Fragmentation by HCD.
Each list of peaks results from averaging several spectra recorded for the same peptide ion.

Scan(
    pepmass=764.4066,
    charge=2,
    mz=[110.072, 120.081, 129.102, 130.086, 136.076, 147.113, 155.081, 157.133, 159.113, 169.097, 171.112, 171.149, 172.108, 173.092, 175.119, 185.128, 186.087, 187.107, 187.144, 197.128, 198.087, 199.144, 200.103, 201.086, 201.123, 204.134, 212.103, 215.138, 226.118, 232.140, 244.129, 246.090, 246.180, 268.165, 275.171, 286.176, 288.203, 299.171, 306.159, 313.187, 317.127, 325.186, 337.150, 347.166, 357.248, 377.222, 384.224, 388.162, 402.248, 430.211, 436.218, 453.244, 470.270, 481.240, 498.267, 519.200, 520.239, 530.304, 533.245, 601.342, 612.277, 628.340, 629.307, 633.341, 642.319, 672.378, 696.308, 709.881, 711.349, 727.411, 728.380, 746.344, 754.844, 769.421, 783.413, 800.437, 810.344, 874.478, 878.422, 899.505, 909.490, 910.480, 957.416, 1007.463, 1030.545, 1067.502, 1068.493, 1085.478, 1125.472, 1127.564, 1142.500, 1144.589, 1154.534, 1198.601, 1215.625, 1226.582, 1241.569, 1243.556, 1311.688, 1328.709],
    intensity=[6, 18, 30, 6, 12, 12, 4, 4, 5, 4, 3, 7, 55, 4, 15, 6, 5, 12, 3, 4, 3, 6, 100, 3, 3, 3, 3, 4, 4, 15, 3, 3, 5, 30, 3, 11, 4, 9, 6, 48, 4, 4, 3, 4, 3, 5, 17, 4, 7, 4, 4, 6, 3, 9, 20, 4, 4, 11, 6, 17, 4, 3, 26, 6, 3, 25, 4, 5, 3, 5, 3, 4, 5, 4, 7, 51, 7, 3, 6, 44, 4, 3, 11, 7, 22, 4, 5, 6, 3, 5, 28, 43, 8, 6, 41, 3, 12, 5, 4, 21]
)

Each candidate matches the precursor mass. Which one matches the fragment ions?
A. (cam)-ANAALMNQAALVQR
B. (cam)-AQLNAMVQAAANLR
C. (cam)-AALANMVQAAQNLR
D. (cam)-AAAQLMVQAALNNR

Answer: C, (cam)-AALANMVQAAQNLR. How many b and y ions does each candidate match? 6 for A, 3 for B, 18 for C and 3 for D.

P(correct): 0.99
Peak identities: 157.133 -> internal-AL-CO, 172.108 -> a2, 175.119 -> y1, 185.128 -> internal-AL, 186.087 -> internal-AN, 200.103 -> b2, 246.090 -> internal-NM, 288.203 -> y2, 299.171 -> internal-LAN, 313.187 -> b3, 317.127 -> internal-ANM, 384.224 -> b4, 402.248 -> y3, 430.211 -> internal-LANM, 470.270 -> a5, 481.240 -> b5-NH3, 498.267 -> b5, 530.304 -> y4, 601.342 -> y5, 612.277 -> b6-NH3, 629.307 -> b6, 672.378 -> y6, 711.349 -> b7-NH3, 728.380 -> b7, 783.413 -> y7-NH3, 800.437 -> y7, 899.505 -> y8, 1030.545 -> y9, 1127.564 -> y10-NH3, 1144.589 -> y10, 1198.601 -> y11-NH3, 1215.625 -> y11, 1311.688 -> y12-NH3, 1328.709 -> y12